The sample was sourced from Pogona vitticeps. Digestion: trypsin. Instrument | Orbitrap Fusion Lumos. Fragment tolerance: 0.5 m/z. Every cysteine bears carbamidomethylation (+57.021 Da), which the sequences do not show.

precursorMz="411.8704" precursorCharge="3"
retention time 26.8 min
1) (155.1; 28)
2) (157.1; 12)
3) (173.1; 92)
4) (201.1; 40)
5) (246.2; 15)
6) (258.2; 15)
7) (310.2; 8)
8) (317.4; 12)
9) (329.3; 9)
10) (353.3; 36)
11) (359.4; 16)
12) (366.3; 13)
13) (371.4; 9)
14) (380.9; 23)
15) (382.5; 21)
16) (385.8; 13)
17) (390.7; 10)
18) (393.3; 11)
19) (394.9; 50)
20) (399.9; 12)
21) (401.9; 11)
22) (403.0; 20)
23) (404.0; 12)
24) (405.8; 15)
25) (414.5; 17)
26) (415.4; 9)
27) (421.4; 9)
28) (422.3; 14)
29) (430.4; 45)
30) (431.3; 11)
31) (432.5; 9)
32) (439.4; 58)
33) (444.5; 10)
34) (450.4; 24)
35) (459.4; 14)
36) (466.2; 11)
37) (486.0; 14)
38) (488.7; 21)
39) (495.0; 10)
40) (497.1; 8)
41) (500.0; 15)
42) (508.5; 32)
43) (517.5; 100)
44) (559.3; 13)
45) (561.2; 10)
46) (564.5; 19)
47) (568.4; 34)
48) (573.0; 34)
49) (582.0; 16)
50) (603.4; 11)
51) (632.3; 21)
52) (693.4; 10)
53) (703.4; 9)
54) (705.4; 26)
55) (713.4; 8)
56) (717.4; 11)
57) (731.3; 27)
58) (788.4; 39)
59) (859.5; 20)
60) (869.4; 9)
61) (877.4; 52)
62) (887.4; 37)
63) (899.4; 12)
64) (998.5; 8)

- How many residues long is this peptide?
  Its length is 12 residues.

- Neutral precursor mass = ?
  The value is 1232.589 Da, the product of (m/z − 1.00728) and 3.

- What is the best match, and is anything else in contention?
  AEGVGDHHNAVK
Probability correct: 99%
Runners-up: none in contention

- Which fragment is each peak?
  a(2) = 173.1 | b(2) = 201.1 | y(2) = 246.2 | b(3) = 258.2 | y(3) = 317.4 | a(4) = 329.3 | y(6)^2 = 353.3 | b(8)-H2O^2 = 393.3 | y(8)-H2O^2 = 430.4 | y(4) = 431.3 | y(8)^2 = 439.4 | b(9)-H2O^2 = 450.4 | b(9)^2 = 459.4 | y(9)^2 = 488.7 | b(10)^2 = 495.0 | y(10)-H2O^2 = 508.5 | y(10)^2 = 517.5 | y(5) = 568.4 | y(11)-H2O^2 = 573.0 | y(11)^2 = 582.0 | y(6) = 705.4 | y(8) = 877.4 | b(9)-H2O = 899.4

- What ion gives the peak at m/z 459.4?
  The ion at m/z 459.4 is b(9)^2, corresponding to the first 9 residues (AEGVGDHHN), charge 2+.

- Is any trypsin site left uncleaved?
  Zero missed sites.

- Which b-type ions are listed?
  b2, b3, b9 and b10.

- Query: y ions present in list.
  y2, y3, y4, y5, y6, y8, y9, y10 and y11.